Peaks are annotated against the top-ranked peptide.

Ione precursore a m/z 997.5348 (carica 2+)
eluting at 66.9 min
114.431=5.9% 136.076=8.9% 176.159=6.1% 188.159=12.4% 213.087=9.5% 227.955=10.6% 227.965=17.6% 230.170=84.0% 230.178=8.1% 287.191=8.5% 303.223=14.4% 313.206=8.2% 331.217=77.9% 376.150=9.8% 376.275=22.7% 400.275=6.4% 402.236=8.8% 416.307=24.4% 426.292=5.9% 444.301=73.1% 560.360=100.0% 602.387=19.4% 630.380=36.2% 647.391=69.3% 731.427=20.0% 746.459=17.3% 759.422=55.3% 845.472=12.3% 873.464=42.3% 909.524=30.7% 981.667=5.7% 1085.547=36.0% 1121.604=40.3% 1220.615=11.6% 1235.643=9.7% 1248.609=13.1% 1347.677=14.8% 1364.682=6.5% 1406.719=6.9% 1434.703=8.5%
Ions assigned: imm. Y = 136.076, int PD = 213.087, cleaved tag = 230.170, a1 = 303.223, b1 = 331.217, int PDY = 376.150, y1 = 376.275, a2 = 416.307, b2-H2O = 426.292, b2 = 444.301, y3 = 560.360, a3 = 602.387, b3 = 630.380, y4 = 647.391, a4 = 731.427, y5 = 746.459, b4 = 759.422, a5 = 845.472, b5 = 873.464, y6 = 909.524, b7 = 1085.547, y8 = 1121.604, a8 = 1220.615, y9 = 1235.643, b8 = 1248.609, b9 = 1347.677, y10 = 1364.682, a10 = 1406.719, b10 = 1434.703
Top candidate: [+229.1629]-TIWENPDYVSPSK[+229.1629] (prob. 99%)
PTMs: a TMT 6/10/11-plex tag on the N-terminus and a TMT 6/10/11-plex tag on K13
Formula: C86[13C]8H142N18[15N]2O27
Calculated monoisotopic mass: 1993.0562 Da
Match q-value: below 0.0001
Protein match: Ribosome biogenesis protein BRX1 homolog (CG11583, Q9VZE6)
Position in protein: 244-256
Protein's organism: Drosophila melanogaster
Measured neutral mass: 1993.055 Da
Stretches of unproven order: P6-D7, P11-S12

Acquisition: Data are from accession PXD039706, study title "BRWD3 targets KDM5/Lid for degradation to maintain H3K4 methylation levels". Organism: Drosophila melanogaster. Conditions of this sample: material: embryos; time: 18-24 h after egg laying; extract: anti-HA immunoprecipitation; mixed conditions: BRWD3-HA IP and Oregon-R control IP, 3 replicates each. The sample was digested using trypsin. The mass spectrometer used was Orbitrap Fusion, with HCD as the fragmentation method.